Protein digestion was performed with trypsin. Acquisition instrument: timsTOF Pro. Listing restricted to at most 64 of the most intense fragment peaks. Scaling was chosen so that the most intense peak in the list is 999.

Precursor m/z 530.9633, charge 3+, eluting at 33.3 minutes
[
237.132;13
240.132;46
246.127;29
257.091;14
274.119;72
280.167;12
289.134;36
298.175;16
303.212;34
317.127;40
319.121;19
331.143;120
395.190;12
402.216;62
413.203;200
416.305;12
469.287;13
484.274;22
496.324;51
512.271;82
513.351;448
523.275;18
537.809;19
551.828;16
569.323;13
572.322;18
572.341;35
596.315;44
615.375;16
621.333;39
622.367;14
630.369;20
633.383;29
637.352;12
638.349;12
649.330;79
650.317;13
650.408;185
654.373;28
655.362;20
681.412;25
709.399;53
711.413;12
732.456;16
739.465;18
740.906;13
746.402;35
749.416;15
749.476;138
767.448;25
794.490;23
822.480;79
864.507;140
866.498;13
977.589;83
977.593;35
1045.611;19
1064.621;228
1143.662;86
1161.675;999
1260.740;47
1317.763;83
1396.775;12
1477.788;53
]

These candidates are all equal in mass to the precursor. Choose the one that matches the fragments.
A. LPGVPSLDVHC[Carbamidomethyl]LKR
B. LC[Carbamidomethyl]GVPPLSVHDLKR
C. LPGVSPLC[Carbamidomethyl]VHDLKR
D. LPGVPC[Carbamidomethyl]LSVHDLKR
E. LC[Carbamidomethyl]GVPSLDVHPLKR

E, that is, LC[Carbamidomethyl]GVPSLDVHPLKR. Matched ions (b and y): 3 for A, 10 for B, 5 for C, 4 for D and 13 for E.

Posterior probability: 99%
Identified fragments:
m/z 246.127: a2
m/z 274.119: b2
m/z 280.167: internal-PSL-H2O
m/z 298.175: internal-PSL
m/z 303.212: y2
m/z 317.127: internal-C[Carbamidomethyl]GV
m/z 331.143: b3
m/z 413.203: internal-PSLD
m/z 496.324: y4-NH3
m/z 512.271: internal-PSLDV
m/z 513.351: y4
m/z 572.341: y10-H2O++
m/z 622.367: y11-NH3++
m/z 633.383: y5-NH3
m/z 649.330: internal-PSLDVH
m/z 650.408: y5
m/z 732.456: y6-NH3
m/z 749.476: y6
m/z 864.507: y7
m/z 977.589: y8
m/z 1064.621: y9
m/z 1143.662: y10-H2O
m/z 1161.675: y10
m/z 1260.740: y11
m/z 1317.763: y12
m/z 1477.788: y13